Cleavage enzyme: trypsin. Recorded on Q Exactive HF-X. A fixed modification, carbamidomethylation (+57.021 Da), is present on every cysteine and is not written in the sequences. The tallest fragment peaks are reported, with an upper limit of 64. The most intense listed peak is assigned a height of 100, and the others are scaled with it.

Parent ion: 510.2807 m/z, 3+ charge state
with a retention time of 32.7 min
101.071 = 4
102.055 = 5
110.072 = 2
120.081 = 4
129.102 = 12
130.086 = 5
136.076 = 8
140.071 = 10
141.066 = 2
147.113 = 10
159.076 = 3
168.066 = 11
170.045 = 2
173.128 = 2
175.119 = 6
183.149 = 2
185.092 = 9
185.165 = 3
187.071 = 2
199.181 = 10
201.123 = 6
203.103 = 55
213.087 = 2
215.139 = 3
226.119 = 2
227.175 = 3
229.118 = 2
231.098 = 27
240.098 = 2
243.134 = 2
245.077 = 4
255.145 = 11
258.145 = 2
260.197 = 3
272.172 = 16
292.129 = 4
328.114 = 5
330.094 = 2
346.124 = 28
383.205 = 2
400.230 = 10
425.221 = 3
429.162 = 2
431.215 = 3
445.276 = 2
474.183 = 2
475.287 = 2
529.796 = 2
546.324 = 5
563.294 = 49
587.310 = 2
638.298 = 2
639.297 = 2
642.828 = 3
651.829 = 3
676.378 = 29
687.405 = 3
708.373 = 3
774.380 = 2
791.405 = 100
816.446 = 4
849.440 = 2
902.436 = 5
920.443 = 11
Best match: ILEDNKELENALK, 90%
Modified residues: none | Monoisotopic mass: 1527.8144 Da | Mass error: +3.8 ppm | Matched intensity: 13% | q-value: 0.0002 | Precursor neutral mass: 1527.820 Da | Order taken from the database: N5-K6, L8-E9, N10-A11
Peak identities:
- 129.10: y1-H2O
- 199.18: a2
- 147.11: y1
- 130.09: y1-NH3
- 102.06: immonium E
- 816.45: y7
- 708.37: y12^2+
- 687.41: y6
- 642.83: y11-H2O^2+
- 227.18: b2
- 651.83: y11^2+
- 260.20: y2
- 529.80: y9^2+
- 445.28: y4
- 587.31: y10^2+